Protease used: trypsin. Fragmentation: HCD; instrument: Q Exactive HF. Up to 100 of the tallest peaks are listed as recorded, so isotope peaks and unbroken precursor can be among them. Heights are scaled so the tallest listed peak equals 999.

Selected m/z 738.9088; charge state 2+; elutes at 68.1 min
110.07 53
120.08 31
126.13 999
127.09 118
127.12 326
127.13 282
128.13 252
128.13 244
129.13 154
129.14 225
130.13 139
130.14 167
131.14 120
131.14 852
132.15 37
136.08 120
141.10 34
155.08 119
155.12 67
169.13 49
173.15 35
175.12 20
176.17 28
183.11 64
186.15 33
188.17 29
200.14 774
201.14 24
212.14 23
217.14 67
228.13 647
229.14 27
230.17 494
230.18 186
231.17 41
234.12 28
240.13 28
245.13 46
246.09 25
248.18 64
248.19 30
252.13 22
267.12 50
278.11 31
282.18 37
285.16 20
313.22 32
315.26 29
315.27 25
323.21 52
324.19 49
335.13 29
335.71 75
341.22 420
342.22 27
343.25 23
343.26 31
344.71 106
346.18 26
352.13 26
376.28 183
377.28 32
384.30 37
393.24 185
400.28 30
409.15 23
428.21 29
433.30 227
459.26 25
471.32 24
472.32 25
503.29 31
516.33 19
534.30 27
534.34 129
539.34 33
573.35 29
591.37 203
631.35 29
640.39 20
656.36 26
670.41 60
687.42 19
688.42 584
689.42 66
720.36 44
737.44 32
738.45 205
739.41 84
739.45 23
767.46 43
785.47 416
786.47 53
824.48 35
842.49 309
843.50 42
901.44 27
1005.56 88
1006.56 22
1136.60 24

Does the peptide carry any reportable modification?
Yes, this peptide carries a TMT 6/10/11-plex tag on K12.

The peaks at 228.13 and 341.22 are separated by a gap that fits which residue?
The residue matching the gap of 113.09 is leucine or isoleucine (L/I), residue mass 113.08.

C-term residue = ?
That is lysine (K).

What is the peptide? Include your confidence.
NILMYGPPGTGK(tmt)
Estimated confidence: 99%
Not ruled out: n/a

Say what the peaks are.
126.13 = reporter ion, 127.09 = GP-CO internal, 127.12 = reporter ion, 127.13 = reporter ion, 128.13 = reporter ion, 128.13 = reporter ion, 129.13 = reporter ion, 129.14 = reporter ion, 130.13 = reporter ion, 130.14 = reporter ion, 131.14 = reporter ion, 131.14 = reporter ion, 132.15 = reporter ion iso1, 136.08 = imm(Y), 155.08 = GP internal, 200.14 = a2, 201.14 = a2 iso1, 217.14 = LM-CO internal, 228.13 = b2, 229.14 = b2 iso1, 230.17 = cleaved tag, 231.17 = cleaved tag iso1, 245.13 = LM internal, 252.13 = GPP internal, 313.22 = a3, 323.21 = b3-H2O, 324.19 = b3-NH3, 341.22 = b3, 342.22 = b3 iso1, 352.13 = MYG internal, 376.28 = y1, 377.28 = y1 iso1, 393.24 = y6^2, 433.30 = y2, 516.33 = y3-H2O, 534.34 = y3, 573.35 = y4-H2O, 591.37 = y4, 670.41 = y5-H2O, 688.42 = y5, 689.42 = y5 iso1, 767.46 = y6-H2O, 785.47 = y6, 786.47 = y6 iso1, 824.48 = y7-H2O, 842.49 = y7, 843.50 = y7 iso1, 1005.56 = y8, 1006.56 = y8 iso1, 1136.60 = y9

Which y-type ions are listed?
y1, y2, y3, y4, y5, y6, y7, y8 and y9.

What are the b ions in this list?
b2 and b3.